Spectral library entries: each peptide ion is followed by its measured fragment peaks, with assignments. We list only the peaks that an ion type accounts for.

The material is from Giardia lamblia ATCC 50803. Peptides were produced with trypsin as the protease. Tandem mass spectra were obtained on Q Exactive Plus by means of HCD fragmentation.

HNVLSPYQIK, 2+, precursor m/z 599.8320
84.045 15 Q-NH3 immonium
84.081 18 K-NH3 immonium
86.097 42 L/I immonium
87.056 5 N immonium
101.071 18 Q immonium
110.072 100 H immonium
129.102 33 y1-H2O
130.086 13 y1-NH3
136.076 15 Y immonium
147.113 28 y1
167.081 5 internal SP-H2O
173.129 4 internal LS-CO
185.092 8 internal SP
201.124 4 internal LS
213.160 3 internal VL
235.083 6 b2-NH3
242.149 3 internal QI
252.109 34 b2
260.197 9 y2
333.166 9 b3-H2O
351.177 11 b3
389.181 9 internal PYQ
464.262 6 b4
533.283 7 b5-H2O
551.296 8 b5
591.326 6 p-NH3^2
648.374 13 y5
735.404 10 y6
811.411 7 b7
848.489 11 y7
939.475 7 b8
947.555 13 y8
1061.600 13 y9
Match probability: 99%

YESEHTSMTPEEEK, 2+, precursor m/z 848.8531
129.102 24 y1-H2O
130.086 15 y1-NH3
136.076 30 Y immonium
147.113 34 y1
258.145 27 y2-H2O
265.118 25 a2
267.107 10 internal EH
276.155 33 y2
293.114 25 b2
354.140 10 internal SEH
356.146 17 internal PEE
380.144 8 b3
387.188 23 y3-H2O
405.199 15 y3
485.185 11 internal PEEE
585.759 14 y10-H2O^2
586.249 8 y10-NH3^2
594.763 31 y10^2
613.280 10 y5-H2O
618.252 23 a5
631.293 100 y5
646.247 22 b5
694.294 9 y12-NH3^2
702.802 38 y12^2
729.281 13 b6-H2O
732.342 22 y6
747.295 25 b6
767.314 12 y13^2
834.324 10 b7
839.850 53 p-H2O^2
863.384 15 y7
947.350 13 b8-H2O
950.416 41 y8
965.371 14 b8
1048.406 29 b9-H2O
1051.461 55 y9
1066.414 31 b9
1188.527 26 y10
1292.500 13 b11
1404.581 15 y12
1421.539 11 b12
1550.604 15 b13
Match probability: 99%

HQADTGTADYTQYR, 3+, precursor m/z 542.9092
136.076 100 Y immonium
175.119 49 y1
266.124 27 b2
338.182 18 y2
347.152 15 b7-H2O^2
440.184 11 b9-H2O^2
452.189 20 b4
466.243 32 y3
567.289 69 y4
610.257 25 b6
693.293 25 b7-H2O
711.308 16 b7
730.352 48 y5
845.379 56 y6
897.368 19 b9
916.414 17 y7
Match probability: 99%